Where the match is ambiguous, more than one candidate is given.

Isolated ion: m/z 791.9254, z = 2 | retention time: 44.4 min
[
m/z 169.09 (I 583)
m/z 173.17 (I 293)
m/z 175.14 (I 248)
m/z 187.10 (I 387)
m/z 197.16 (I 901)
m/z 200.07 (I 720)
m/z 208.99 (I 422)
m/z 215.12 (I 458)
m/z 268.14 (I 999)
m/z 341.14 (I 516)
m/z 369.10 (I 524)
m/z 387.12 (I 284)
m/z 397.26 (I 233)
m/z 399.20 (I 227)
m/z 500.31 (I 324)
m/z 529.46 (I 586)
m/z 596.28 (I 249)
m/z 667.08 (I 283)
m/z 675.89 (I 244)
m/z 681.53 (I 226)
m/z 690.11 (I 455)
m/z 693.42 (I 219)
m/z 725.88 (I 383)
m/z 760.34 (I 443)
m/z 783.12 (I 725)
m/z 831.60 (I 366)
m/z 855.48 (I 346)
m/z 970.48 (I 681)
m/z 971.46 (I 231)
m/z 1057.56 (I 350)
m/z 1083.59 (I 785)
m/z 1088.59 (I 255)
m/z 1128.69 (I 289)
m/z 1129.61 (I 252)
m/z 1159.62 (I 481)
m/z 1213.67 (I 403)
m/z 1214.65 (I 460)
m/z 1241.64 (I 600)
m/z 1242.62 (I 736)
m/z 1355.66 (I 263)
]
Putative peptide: NLPVAEQAGQVETVK [good]
Modifications: none
Chemical formula: C68H115N19O24
Precursor error: +0.0 ppm
Intensity explained: 20%
Backbone bonds with an ion: 5 of 14
Source protein: Inosine-5'-monophosphate dehydrogenase (guaB, I7G4D6)
Location: 144-158
Measured neutral mass: 1581.836 Da
Annotation:
200.07  a(2)
596.28  a(6)
760.34  y(7)
783.12  parent-H2O 2+
831.60  y(8)
1088.59  y(10)
1159.62  y(11)
1355.66  y(13)

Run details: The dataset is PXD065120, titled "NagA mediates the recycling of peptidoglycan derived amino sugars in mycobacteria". The sample originates from Mycolicibacterium smegmatis. The sample: material: whole cells; medium: Middlebrook 7H9; time: mid-exponential phase (OD600 0.8); genotype: nagA deletion mutant. Proteins were cut into peptides with trypsin. Data were collected on Orbitrap Fusion. MS2 resolution: low (0.5 m/z tolerance).